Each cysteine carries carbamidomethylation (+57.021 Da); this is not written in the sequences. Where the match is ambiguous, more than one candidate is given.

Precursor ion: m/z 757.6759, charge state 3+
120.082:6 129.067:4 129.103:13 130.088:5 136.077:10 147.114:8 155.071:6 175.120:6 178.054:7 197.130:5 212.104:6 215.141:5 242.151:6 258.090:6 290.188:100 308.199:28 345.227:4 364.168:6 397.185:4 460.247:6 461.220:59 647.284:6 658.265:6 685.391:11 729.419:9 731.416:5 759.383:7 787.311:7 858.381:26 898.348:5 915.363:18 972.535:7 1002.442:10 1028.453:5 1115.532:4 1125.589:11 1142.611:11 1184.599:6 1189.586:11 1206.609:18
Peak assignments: 147.114 -> y(1) +K; 364.168 -> y(3) +CG; 461.220 -> y(4) +P; 647.284 -> y(6) +GE; 858.381 -> y(8) +PN; 1002.442 -> y(10) +GS; 1115.532 -> y(11) +L; 212.104 -> b(2) +NP; 397.185 -> b(4) +GQ; 658.265 -> b(6) +TC; 787.311 -> b(7) +E; 915.363 -> b(8) +Q; 1028.453 -> b(9) +L; 129.103 -> y(1)-18; 130.088 -> y(1)-17; 898.348 -> b(8)-17
Interpretation: NPGQTCEQLQLGSPNGEPCGK
P(correct): 99%
Other candidates: none found
Elemental formula: C91H147N29O35S2
Theoretical neutral mass: 2270.0056 Da
Error: +0.1 ppm
Explained intensity: 39%
Bonds covered: 13 of 20
Taxon: Homo sapiens
Residues the ladder does not order: N1-P2, G3-Q4, T5-C6, G12-S13, P14-N15, G16-E17, C19-G20

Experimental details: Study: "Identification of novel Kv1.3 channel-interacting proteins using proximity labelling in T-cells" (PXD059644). The sample was obtained from Homo sapiens. Recorded for this sample: strain: Jurkat clone E6-1; material: cells; medium: RPMI-1640 with 10% FBS. The enzyme used for digestion was trypsin. The measurements were made on Q Exactive. Multiply charged fragments may be listed at their singly charged m/z, since the data were charge-deconvoluted.